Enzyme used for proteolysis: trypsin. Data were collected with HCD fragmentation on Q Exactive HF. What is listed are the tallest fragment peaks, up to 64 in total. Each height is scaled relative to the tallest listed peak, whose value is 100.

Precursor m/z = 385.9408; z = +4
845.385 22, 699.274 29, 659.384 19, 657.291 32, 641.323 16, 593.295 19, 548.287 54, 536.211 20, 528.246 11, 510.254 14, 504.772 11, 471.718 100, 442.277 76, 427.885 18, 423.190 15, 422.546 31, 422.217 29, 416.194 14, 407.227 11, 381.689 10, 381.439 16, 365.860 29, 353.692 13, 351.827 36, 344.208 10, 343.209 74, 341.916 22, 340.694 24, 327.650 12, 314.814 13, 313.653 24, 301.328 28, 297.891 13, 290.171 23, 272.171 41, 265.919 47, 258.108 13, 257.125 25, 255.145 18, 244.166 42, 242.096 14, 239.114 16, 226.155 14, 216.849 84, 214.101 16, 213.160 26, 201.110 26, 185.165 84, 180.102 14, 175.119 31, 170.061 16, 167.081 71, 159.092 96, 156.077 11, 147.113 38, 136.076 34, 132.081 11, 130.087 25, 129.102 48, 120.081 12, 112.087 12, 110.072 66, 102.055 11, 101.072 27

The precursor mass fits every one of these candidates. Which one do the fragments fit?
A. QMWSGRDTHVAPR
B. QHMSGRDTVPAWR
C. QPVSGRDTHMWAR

Option: A; peptide: QMWSGRDTHVAPR. Matched fragment ions of the b and y series: 11 for A, 1 for B and 1 for C.

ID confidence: confident, 99%
Peaks accounted for: a1 101.072, immonium H 110.072, immonium R-17 112.087, immonium W 159.092, y1 175.119, b2-18 242.096, y2-17 255.145, y2 272.171, y5(2+) 290.171, y6(2+) 340.694, y3 343.209, y10(3+) 365.860, precursor-18(4+) 381.439, precursor-17(4+) 381.689, y11(3+) 427.885, y4 442.277, y9(2+) 504.772, y10(2+) 548.287, y11(2+) 641.323